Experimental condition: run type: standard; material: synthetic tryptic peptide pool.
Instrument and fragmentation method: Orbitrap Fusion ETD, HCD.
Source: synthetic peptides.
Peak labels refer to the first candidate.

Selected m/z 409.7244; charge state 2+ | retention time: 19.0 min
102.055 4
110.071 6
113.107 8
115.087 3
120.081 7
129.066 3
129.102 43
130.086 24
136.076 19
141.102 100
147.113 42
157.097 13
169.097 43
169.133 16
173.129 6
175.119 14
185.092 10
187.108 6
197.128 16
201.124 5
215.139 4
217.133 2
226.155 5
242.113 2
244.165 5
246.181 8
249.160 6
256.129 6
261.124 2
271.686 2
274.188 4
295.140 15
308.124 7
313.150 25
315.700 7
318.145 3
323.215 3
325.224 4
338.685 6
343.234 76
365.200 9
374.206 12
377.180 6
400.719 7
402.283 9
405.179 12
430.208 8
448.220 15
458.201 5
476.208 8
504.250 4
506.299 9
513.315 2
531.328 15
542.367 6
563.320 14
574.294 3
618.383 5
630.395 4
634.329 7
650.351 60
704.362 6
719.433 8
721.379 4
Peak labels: y_1 (147.11), y_2 (246.18), y_3 (343.23), y_4 (506.30), y_5 (563.32), y_6 (650.35), b_2 (169.10), b_3 (256.13), b_4 (313.15), y_1-H2O (129.10), y_1-NH3 (130.09), y_3-H2O (325.22), y_7-NH3 (704.36), b_4-H2O (295.14), b_5-H2O (458.20), a_2 (141.10), precursor-H2O²⁺ (400.72), int PV-CO (169.13), int PV (197.13), int YP (261.12), int SGY (308.12), int GYP (318.15), int SGYP (405.18), imm(Y) (136.08)
Plausible peptides:
1. [+26.0157]-AASGYPVK (fairly confident)
Mods: an acetaldehyde adduct on the N-terminus
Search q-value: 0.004
Residues the ladder does not order: A1-A2